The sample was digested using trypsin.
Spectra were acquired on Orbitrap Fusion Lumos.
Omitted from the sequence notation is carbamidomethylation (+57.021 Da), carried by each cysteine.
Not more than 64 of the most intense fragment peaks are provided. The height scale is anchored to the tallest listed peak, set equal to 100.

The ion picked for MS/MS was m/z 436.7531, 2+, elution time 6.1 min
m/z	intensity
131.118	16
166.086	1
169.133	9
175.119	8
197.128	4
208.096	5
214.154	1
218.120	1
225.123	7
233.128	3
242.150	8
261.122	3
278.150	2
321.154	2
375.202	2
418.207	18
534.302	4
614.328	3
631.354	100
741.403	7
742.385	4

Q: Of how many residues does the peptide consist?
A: The peptide is 7 residues long.

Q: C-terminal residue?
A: Arginine [R].

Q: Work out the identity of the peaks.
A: 175.119 [y(1) +R], 534.302 [y(4) +VPY], 631.354 [y(5) +P], 242.150 [b(2) +IQ], 321.154 [y(2)-17], 418.207 [y(3)-17], 614.328 [y(5)-17], 742.385 [y(6)-17], 225.123 [b(2)-17], 214.154 [a(2)], 169.133 [internal-PV-28], 197.128 [internal-PV], 233.128 [internal-PY-28], 261.122 [internal-PY]

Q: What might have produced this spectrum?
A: IQPVPYR, 90%

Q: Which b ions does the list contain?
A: b2.

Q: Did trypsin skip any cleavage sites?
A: None were missed.